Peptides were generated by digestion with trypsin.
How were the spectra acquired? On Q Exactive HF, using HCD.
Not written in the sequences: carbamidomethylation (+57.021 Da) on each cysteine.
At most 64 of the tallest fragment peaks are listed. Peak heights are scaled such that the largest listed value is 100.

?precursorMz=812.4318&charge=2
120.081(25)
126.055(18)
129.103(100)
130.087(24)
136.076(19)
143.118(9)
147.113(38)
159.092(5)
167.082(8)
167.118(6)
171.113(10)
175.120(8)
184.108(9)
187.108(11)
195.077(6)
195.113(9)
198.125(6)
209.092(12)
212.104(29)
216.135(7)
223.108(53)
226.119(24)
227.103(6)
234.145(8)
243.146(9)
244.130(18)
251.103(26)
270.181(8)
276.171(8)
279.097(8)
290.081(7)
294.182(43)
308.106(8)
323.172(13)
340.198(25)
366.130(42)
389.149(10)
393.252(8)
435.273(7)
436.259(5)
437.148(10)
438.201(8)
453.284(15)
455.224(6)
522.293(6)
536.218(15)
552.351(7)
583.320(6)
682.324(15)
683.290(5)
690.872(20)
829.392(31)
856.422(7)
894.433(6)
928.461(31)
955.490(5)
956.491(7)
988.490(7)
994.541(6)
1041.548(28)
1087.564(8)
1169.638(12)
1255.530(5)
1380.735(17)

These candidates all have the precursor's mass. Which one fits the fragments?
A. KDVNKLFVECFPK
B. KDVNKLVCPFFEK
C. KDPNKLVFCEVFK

The answer is C, KDPNKLVFCEVFK.

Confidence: 0.99
Explained peaks:
120.08 → immonium F
129.10 → y1-H2O
130.09 → y1-NH3
147.11 → y1
184.11 → internal PN-CO
212.10 → internal PN
216.14 → a2
226.12 → b2-H2O
227.10 → b2-NH3
243.15 → internal NK
244.13 → b2
276.17 → y2-H2O
290.08 → internal CE
294.18 → y2
308.11 → internal FC
323.17 → b3-H2O
340.20 → internal PNK
389.15 → internal CEV
393.25 → y3
437.15 → internal FCE
438.20 → b4-NH3
453.28 → internal PNKL
455.22 → b4
522.29 → y4
536.22 → internal VFCE
552.35 → internal PNKLV
583.32 → b5
682.32 → y5
690.87 → y11^2
829.39 → y6
928.46 → y7
1041.55 → y8
1169.64 → y9
1380.74 → y11